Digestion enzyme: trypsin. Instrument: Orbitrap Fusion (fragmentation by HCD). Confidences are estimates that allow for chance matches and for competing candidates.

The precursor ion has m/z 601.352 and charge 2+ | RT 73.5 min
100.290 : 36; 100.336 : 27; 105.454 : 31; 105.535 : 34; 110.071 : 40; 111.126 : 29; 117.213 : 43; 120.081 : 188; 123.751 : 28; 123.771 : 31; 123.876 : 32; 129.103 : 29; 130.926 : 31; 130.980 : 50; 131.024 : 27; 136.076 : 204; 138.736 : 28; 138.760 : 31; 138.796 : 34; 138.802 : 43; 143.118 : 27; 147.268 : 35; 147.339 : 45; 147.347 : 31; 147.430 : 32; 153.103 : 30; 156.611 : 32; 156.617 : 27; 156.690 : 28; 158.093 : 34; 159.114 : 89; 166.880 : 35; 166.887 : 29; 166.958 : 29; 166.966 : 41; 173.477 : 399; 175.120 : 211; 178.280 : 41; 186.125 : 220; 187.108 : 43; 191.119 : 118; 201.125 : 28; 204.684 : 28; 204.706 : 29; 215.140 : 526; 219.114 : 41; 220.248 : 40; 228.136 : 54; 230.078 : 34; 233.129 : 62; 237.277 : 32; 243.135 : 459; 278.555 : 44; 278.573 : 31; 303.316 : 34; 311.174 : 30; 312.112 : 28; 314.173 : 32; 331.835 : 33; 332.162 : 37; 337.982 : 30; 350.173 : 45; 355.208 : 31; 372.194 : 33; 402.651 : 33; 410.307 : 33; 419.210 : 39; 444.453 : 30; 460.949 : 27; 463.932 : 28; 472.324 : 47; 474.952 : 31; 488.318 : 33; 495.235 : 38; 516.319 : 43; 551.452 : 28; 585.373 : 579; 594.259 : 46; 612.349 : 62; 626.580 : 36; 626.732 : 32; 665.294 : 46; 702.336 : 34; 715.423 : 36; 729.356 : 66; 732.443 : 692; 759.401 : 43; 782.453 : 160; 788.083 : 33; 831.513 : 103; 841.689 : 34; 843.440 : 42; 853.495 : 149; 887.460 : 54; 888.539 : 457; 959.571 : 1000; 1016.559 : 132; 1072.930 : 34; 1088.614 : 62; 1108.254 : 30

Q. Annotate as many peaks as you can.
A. 120.081 (F immonium), 158.093 (y1-NH3), 175.120 (y1), 215.140 (a2), 228.136 (int AGV), 243.135 (b2), 314.173 (b3), 488.318 (y4), 585.373 (y5), 715.423 (y6-NH3), 732.443 (y6), 831.513 (y7), 888.539 (y8), 959.571 (y9), 1088.614 (y10)

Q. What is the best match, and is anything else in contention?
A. LEAGVFPTLVR
How sure: 0.99
Likely interfering peptide: SVYAGIAGSHIK, 2+, precursor 601.83. Ions: 187.108 (b2), 350.173 (b3), 612.349 (y6), 782.453 (y8), 853.495 (y9), 1016.559 (y10)